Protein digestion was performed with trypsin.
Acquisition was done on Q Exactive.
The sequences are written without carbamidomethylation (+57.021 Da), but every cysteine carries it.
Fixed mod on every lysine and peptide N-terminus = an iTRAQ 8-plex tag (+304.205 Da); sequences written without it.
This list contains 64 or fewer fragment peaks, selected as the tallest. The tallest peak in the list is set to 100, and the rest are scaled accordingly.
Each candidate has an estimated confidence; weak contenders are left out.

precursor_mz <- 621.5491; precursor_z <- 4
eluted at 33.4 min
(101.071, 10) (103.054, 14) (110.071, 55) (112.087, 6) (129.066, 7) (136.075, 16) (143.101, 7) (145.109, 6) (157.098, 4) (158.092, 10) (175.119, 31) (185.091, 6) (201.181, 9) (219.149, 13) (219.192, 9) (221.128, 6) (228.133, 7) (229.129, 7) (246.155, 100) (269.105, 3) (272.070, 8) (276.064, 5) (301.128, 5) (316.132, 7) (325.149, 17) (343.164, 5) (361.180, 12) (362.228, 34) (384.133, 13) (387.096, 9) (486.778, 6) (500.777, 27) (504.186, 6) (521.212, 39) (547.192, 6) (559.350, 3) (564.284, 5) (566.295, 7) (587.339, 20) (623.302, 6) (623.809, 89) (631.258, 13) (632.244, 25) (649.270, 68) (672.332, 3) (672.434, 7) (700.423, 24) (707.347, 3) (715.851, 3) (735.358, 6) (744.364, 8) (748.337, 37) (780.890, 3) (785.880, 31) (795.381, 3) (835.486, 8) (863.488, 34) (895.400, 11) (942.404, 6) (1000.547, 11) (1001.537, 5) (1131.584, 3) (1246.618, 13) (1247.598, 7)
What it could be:
- GPQLFH(ox)MDPSGTFVQCDAR (0.70)
- GPQLFHM(ox)DPSGTFVQCDAR (0.30)
The doubt is over which residue is modified.
Observed mass: 2482.167 Da
Marked peaks (top candidate): 101.07 -> Imm-Q; 110.07 -> Imm-H; 112.09 -> Imm-R-NH3; 157.10 -> PS-CO internal; 158.09 -> y1-NH3; 175.12 -> y1; 185.09 -> PS internal; 228.13 -> VQ internal; 229.13 -> y2-NH3; 246.16 -> y2; 276.06 -> CD internal; 301.13 -> FH(ox) internal; 316.13 -> y5-H2O++; 343.16 -> y3-H2O; 361.18 -> y3; 362.23 -> b1; 500.78 -> b6++; 504.19 -> y4-NH3; 521.21 -> y4; 547.19 -> FH(ox)MD internal; 559.35 -> a3; 566.30 -> b7++; 587.34 -> b3; 623.81 -> b8++; 631.26 -> y5-H2O; 632.24 -> y5-NH3; 649.27 -> y5; 672.33 -> b9++; 672.43 -> a4; 700.42 -> b4; 707.35 -> b10-NH3++; 715.85 -> b10++; 735.36 -> b11-H2O++; 744.36 -> b11++; 748.34 -> y6; 785.88 -> b12-H2O++; 895.40 -> y7; 1000.55 -> b6; 1131.58 -> b7; 1246.62 -> b8